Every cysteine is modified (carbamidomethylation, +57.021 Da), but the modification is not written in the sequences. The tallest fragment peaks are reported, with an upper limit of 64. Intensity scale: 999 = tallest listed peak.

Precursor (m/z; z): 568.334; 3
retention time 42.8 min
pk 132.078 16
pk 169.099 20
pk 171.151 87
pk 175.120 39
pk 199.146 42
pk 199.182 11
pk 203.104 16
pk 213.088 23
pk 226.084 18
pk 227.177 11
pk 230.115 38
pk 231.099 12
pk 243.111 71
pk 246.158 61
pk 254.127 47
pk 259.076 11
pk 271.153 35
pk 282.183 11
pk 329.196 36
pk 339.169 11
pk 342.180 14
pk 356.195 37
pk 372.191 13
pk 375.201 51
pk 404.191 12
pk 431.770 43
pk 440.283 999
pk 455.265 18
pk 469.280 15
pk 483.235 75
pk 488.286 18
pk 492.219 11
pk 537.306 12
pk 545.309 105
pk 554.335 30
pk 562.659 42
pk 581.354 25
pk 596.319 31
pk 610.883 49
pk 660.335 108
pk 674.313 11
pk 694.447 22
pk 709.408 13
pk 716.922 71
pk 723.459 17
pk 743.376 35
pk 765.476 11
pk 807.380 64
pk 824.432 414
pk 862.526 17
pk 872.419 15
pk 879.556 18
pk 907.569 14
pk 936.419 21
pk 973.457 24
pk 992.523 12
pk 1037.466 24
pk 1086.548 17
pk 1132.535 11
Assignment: NRPDILDPALLRPGR
ID confidence: weak
Competing matches: NRPDIIDPAILRPGR, weak; NRPDLLDPALLRPGR, very weak
Measured neutral mass: 1701.980 Da
Fragment assignments, assuming the first: 440.283 is y8^2; 824.432 is b7; 483.235 is b4; 716.922 is y13^2; 610.883 is y11^2; 254.127 is b2-NH3; 431.770 is y8-NH3^2; 562.659 is precursor-NH3^3; 175.120 is y1; 329.196 is y3; 271.153 is b2; 596.319 is b5; 554.335 is y10^2; 581.354 is y5-NH3; 213.088 is int(PD); 694.447 is y6-NH3; 169.099 is int(PA); 879.556 is y8; 862.526 is y8-NH3; 709.408 is b6; 992.523 is b9; 227.177 is int(IL); 282.183 is int(PAL); 765.476 is y7-NH3; 199.182 is int(IL-CO)
Probable second peptide in the scan: VVNQLLTEM(ox)DGLEAR/3 at m/z 568.63, with 199.146 is b2; 246.158 is y2; 375.201 is y3; 488.286 is y4; 545.309 is y5; 660.335 is y6; 936.419 is y8; 1037.466 is y9

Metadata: The biological source of the sample is Homo sapiens. The method of fragmentation was HCD.